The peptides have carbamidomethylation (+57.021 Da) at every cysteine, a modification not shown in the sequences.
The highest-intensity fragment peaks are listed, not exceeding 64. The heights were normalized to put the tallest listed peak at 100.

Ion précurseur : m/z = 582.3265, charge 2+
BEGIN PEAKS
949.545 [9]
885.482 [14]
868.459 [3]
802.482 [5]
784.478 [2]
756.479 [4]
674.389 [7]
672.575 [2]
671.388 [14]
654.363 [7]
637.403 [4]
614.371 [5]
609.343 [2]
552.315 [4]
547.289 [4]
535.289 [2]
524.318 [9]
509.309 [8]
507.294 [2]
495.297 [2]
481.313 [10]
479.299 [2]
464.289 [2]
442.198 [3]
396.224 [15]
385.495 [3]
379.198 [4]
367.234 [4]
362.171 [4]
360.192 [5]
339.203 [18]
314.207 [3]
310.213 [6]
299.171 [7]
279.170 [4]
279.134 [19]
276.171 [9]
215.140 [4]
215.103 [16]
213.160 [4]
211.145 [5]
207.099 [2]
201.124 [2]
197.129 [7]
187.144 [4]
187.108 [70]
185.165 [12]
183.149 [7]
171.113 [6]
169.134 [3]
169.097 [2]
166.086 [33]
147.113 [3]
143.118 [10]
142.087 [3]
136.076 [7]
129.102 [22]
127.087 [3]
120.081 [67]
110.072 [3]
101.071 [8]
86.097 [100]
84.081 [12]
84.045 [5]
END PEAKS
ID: DVFKPLQGLF (prob. 0.99)
Modified residues: none | Monoisotopic mass: 1162.6386 Da | Mass error: -0.2 ppm | Bonds covered: 5 of 9 | Residues whose order the peaks leave open: D1-V2, P5-G8
Annotation:
BEGIN PEAKS
949.545 [9] = y8
885.482 [14] = b8
868.459 [3] = b8-NH3
802.482 [5] = y7
784.478 [2] = ?
756.479 [4] = ?
674.389 [7] = y6
672.575 [2] = ?
671.388 [14] = ?
654.363 [7] = ?
637.403 [4] = ?
614.371 [5] = ?
609.343 [2] = ?
552.315 [4] = ?
547.289 [4] = ?
535.289 [2] = ?
524.318 [9] = ?
509.309 [8] = int PLQGL
507.294 [2] = ?
495.297 [2] = ?
481.313 [10] = ?
479.299 [2] = ?
464.289 [2] = ?
442.198 [3] = ?
396.224 [15] = int PLQG
385.495 [3] = ?
379.198 [4] = ?
367.234 [4] = ?
362.171 [4] = b3
360.192 [5] = ?
339.203 [18] = int PLQ
314.207 [3] = ?
310.213 [6] = ?
299.171 [7] = int LQG
279.170 [4] = y2
279.134 [19] = ?
276.171 [9] = int FK
215.140 [4] = ?
215.103 [16] = b2
213.160 [4] = ?
211.145 [5] = int PL
207.099 [2] = ?
201.124 [2] = ?
197.129 [7] = ?
187.144 [4] = ?
187.108 [70] = a2
185.165 [12] = ?
183.149 [7] = int PL-CO
171.113 [6] = int GL
169.134 [3] = ?
169.097 [2] = ?
166.086 [33] = y1
147.113 [3] = ?
143.118 [10] = int GL-CO
142.087 [3] = ?
136.076 [7] = ?
129.102 [22] = ?
127.087 [3] = ?
120.081 [67] = immonium F
110.072 [3] = ?
101.071 [8] = immonium Q
86.097 [100] = immonium L/I
84.081 [12] = immonium K-NH3
84.045 [5] = immonium Q-NH3
END PEAKS

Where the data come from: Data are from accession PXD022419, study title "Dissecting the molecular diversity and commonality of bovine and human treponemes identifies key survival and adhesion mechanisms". Cell pellets lysed in SDS/DTT with heating and sonication, FASP digestion with trypsin, desalted; nanoLC on a 50 cm C18 column with a 90 min gradient; Q Exactive data-dependent top-10 HCD. Sample details: organism: Treponema phagedenis; material: cell pellet. Protein digestion was performed with trypsin. Acquisition instrument: Q Exactive.